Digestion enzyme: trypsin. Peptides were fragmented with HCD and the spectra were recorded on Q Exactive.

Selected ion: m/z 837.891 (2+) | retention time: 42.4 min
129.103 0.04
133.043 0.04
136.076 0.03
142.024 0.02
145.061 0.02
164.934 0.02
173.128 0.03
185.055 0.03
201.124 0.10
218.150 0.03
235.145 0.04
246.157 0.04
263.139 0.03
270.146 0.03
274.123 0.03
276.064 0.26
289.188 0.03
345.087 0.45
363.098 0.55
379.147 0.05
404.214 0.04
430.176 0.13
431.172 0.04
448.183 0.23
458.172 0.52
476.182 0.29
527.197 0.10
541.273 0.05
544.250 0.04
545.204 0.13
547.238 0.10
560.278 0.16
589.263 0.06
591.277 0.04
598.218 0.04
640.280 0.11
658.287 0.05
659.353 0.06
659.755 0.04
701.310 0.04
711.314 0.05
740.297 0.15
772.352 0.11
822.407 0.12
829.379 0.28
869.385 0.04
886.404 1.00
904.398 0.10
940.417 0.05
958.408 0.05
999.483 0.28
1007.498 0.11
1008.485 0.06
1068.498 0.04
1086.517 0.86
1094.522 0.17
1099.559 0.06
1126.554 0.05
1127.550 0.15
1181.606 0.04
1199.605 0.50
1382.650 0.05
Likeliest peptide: C[Carbamidomethyl]DSIISIGGGSSHDAAK
Confidence: 0.99
Alternatives: n/a
Elemental formula: C67H111N21O27S; Monoisotopic mass: 1673.7679 Da; Bonds covered: 12 of 16; Measured neutral mass: 1673.767 Da
Interpreted peaks: 129.10 -> y1-H2O; 133.04 -> a1; 145.06 -> int(GS); 201.12 -> y2-NH3; 218.15 -> y2; 276.06 -> b2; 289.19 -> y3; 345.09 -> b3-H2O; 363.10 -> b3; 404.21 -> y4; 448.18 -> a4; 458.17 -> b4-H2O; 476.18 -> b4; 541.27 -> y5; 589.26 -> b5; 658.29 -> b6-H2O; 772.35 -> y8; 829.38 -> y9; 869.39 -> y10-NH3; 886.40 -> y10; 999.48 -> y11; 1068.50 -> y12-H2O; 1086.52 -> y12; 1181.61 -> y13-H2O; 1199.61 -> y13